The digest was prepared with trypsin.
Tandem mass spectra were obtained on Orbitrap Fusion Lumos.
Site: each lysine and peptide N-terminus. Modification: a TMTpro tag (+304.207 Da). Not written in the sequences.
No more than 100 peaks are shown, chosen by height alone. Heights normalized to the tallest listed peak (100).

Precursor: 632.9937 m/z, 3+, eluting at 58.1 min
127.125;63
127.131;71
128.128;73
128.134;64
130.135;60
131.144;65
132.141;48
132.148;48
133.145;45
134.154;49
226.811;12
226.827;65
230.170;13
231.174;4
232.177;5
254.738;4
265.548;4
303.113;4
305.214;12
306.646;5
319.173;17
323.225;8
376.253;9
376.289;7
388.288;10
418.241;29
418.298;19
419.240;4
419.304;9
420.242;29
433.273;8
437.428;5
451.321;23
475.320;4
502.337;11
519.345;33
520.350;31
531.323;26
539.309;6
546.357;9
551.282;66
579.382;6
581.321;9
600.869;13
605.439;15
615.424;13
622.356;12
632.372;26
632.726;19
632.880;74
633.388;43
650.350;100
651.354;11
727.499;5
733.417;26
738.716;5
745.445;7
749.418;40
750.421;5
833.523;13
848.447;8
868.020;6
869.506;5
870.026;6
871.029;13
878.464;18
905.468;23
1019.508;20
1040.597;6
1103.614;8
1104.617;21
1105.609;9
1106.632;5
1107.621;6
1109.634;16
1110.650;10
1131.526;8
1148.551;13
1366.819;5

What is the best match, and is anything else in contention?
DMVVENGDTTLVSGR
How sure: 0.99
Other contenders: none close

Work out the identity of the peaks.
127.125  reporter ion
127.131  reporter ion
128.128  reporter ion
128.134  reporter ion
130.135  reporter ion
131.144  reporter ion
132.141  reporter ion
132.148  reporter ion
133.145  reporter ion
134.154  reporter ion
305.214  intact tag
319.173  y3
418.241  y4
419.240  y4 isotope
420.242  b1
531.323  y5
551.282  b2
622.356  a3
650.350  b3
651.354  b3 isotope
733.417  y7
749.418  b4
750.421  b4 isotope
848.447  y8
878.464  b5
905.468  y9
1019.508  y10
1131.526  y11-NH3
1148.551  y11

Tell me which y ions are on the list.
y3, y4, y5, y7, y8, y9, y10 and y11.

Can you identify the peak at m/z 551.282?
Peak at m/z 551.282, assigned b2: the first 2 residues (DM), charge 1+.